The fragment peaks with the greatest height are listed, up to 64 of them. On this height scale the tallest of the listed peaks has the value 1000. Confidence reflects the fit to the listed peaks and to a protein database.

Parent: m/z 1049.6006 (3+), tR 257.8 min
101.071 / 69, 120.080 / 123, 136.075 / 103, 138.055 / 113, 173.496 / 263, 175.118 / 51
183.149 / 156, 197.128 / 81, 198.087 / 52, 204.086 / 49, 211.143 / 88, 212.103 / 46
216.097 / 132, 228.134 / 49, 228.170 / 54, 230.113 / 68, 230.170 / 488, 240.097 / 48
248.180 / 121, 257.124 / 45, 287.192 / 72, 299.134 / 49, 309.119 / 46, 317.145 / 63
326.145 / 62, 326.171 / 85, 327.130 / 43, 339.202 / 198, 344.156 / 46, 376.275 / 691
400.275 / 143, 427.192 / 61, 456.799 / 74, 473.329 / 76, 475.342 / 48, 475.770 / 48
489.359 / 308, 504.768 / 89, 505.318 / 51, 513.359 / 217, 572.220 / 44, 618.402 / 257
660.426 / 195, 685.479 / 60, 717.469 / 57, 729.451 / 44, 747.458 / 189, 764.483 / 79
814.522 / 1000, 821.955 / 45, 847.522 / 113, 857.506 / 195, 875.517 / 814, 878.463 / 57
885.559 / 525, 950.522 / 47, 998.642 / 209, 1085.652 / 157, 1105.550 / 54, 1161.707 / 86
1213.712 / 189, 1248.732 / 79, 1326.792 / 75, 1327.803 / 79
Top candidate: [TMT6plex]-GILFSQPLQITNTQQSYIAPVELK[TMT6plex]
Reliability: firm
Close rivals: nothing close
Modified residues: a TMT 6/10/11-plex tag on the N-terminus and a TMT 6/10/11-plex tag on K24; Formula: C139[13C]8H238N32[15N]2O41; Calculated mass: 3145.7793 Da; Matched intensity: 82%; Precursor neutral mass: 3145.780 Da; Order not fixed by the main ion series: P7-L8, T11-Q15
Ions assigned: y1 (376.275) | y2 (489.359) | y3 (618.402) | y4 (717.469) | y5 (814.522) | y6 (885.559) | y7 (998.642) | y8 (1161.707) | y9 (1248.732) | b1 (287.192) | b2 (400.275) | b3 (513.359) | b4 (660.426) | b5 (747.458) | b6 (875.517) | b8 (1085.652) | b9 (1213.712) | b10 (1326.792) | b5-H2O (729.451) | b6-H2O (857.506) | a6 (847.522) | PL-CO internal (183.149) | PV internal (197.128) | SQ-H2O internal (198.087) | PL internal (211.143) | TQ-H2O internal (212.103) | SQ internal (216.097) | TQ internal (230.113) | QQ internal (257.124) | TNT-H2O internal (299.134) | TNT internal (317.145) | NTQ-H2O internal (326.145) | PVE internal (326.171) | QPL internal (339.202) | NTQ internal (344.156) | imm Q (101.071) | imm F (120.080) | imm Y (136.075) | tag ion (230.170) | b10 iso1 (1327.803)

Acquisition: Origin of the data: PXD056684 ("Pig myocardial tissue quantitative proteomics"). The sample was prepared from Sus scrofa domesticus. Sample conditions: strain: Large White; material: myocardial tissue. Protease: trypsin. MS instrument: Orbitrap Fusion | fragmentation: HCD.